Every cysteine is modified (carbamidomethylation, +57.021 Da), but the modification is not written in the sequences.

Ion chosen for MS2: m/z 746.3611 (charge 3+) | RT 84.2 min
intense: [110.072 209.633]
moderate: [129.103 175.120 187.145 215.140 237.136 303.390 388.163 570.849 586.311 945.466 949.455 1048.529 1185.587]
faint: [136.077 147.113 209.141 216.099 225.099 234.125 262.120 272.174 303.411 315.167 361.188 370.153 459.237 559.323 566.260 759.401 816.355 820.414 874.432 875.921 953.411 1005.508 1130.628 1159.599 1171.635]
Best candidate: YSHVEEAHVHVEAYPWQR [99%]
Modified residues: none | Monoisotopic mass: 2236.0450 Da | Intensity explained: 36% | Cleavages seen: 10 of 17 | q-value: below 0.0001 | Stretches of unproven order: Y1-H3, E5-A7, A13-Y14, P15-Q17
Peak identities:
* 175.12 = y1
* 586.31 = y4
* 820.41 = y6
* 949.46 = y7
* 1048.53 = y8
* 1185.59 = y9
* 875.92 = y14^2
* 388.16 = b3
* 816.36 = b7
* 953.41 = b8
* 370.15 = b3-H2O
* 110.07 = imm. H
* 136.08 = imm. Y

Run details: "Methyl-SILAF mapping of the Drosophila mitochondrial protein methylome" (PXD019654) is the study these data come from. The sample was prepared from Drosophila melanogaster. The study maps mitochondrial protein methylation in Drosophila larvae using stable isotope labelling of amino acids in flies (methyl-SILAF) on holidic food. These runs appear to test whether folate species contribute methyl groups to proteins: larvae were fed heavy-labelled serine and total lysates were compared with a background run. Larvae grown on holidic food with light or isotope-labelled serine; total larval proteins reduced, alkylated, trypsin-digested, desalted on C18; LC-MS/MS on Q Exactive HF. Enzyme used for proteolysis: trypsin. Fragmented by HCD.